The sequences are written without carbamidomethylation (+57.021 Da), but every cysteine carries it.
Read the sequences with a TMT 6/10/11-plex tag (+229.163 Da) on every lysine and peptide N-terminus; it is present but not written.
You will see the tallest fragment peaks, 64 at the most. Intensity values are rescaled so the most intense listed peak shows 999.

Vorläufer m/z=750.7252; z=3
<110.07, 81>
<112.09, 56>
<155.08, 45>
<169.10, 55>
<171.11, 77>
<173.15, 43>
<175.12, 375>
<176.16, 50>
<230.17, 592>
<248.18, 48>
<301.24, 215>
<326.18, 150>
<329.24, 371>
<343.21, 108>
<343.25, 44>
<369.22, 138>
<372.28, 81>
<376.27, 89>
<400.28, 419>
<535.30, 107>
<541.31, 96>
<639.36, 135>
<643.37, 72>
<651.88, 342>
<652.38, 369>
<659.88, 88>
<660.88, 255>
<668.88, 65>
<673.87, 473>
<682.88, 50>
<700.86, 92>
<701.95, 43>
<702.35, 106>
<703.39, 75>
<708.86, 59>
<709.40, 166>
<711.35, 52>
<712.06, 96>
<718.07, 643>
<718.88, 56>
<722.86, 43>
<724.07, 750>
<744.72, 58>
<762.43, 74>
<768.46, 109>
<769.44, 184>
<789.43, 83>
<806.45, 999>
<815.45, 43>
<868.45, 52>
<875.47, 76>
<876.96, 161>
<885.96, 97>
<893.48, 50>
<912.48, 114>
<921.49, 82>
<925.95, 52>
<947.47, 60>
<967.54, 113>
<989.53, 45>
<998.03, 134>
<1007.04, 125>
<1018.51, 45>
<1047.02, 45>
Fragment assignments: y8 at 806.45; parent-H3PO4³⁺ at 718.07; cleaved tag at 230.17; b13-H3PO4²⁺ at 673.87; b2 at 400.28; y1 at 175.12; b1 at 329.24; a1 at 301.24; b7 at 769.44; y7 at 709.40; y19-H3PO4²⁺ at 876.96; y3-NH3 at 326.18; b12²⁺ at 639.36; y20-H3PO4²⁺ at 912.48; b9 at 967.54; y3 at 343.21; y5 at 541.31; y8-NH3 at 789.43; a2 at 372.28; y9-H3PO4 at 875.47; parent-H2O³⁺ at 744.72; immonium R-NH3 at 112.09; int AP at 169.10; y19²⁺ at 925.95; int PG at 155.08; b13²⁺ at 722.86
Rank 1: VAPGTGGPTPGRS(ph)PPAPTPAR
Estimated probability: 0.98
Molecular formula: C92[13C]4H158N28[15N]O31P | Explained intensity: 58% | Bonds covered: 10 of 20 | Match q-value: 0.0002 | Protein: ubiquitinyl hydrolase 1 (Otud7a, A0ABK0LYK0) | Location: 768-788 | Species: Rattus norvegicus | Order not fixed by the main ion series: P3-G7, P8-T9, P10-R12, P15-A16, P17-T18, P19-A20

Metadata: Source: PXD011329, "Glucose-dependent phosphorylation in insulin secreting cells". The sample under study is from Rattus norvegicus. Experimental condition: strain: INS-1E; material: cell lysate; medium: Krebs-Ringer bicarbonate HEPES buffer; extract: TiO2 phosphopeptide-enriched; multiplexed conditions: high glucose 16.7 mM and low glucose 2.5 mM at 5, 30 and 60 min. Digestion protease: trypsin. Acquisition instrument: LTQ Orbitrap Elite.